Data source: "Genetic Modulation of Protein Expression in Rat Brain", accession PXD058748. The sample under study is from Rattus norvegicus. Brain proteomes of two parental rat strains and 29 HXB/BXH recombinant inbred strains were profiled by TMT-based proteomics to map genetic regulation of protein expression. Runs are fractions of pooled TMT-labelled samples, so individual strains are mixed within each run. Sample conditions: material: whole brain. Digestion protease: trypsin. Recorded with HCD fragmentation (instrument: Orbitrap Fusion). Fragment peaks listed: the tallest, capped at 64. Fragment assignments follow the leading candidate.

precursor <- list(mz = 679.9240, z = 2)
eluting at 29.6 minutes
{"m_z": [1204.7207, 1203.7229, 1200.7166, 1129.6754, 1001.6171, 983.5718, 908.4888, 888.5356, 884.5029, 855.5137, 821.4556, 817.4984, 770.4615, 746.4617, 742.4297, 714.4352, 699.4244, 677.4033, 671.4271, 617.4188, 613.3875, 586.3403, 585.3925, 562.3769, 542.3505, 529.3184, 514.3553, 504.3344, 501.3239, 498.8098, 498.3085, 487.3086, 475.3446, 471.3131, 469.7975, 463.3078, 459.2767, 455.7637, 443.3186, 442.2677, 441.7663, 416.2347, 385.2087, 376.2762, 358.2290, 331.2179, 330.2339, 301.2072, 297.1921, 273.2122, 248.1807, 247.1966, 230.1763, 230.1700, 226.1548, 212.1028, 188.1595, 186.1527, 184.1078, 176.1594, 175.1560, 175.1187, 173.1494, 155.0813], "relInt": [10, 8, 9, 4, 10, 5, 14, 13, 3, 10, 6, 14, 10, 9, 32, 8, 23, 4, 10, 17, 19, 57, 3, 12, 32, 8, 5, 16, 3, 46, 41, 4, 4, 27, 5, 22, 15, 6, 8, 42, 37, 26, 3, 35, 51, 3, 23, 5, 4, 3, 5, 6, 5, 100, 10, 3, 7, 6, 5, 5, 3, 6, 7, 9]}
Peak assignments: y1 376.28, y2 504.33, y3 617.42, y4 746.46, y5 817.50, y6 888.54, y7 1001.62, b1 358.23, b2 471.31, b3 542.35, b4 613.39, b5 742.43, b6 855.51, b7 983.57, y2-NH3 487.31, a1 330.23, a2 443.32, a3 514.36, a4 585.39, a5 714.44, int(LAAE) 385.21, tag ion 230.17
Leading candidate: [+229.1629]-QLAAELQK[+229.1629]
Certainty: firm, 99%
Other possibilities: none
Mods: a TMT 6/10/11-plex tag on the N-terminus and a TMT 6/10/11-plex tag on K8
Monoisotopic mass: 1357.8335 Da
Error: -0.0 ppm
Cleavages seen: 7 of 7
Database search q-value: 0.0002
Observed mass: 1357.833 Da
Residues whose order the peaks leave open: none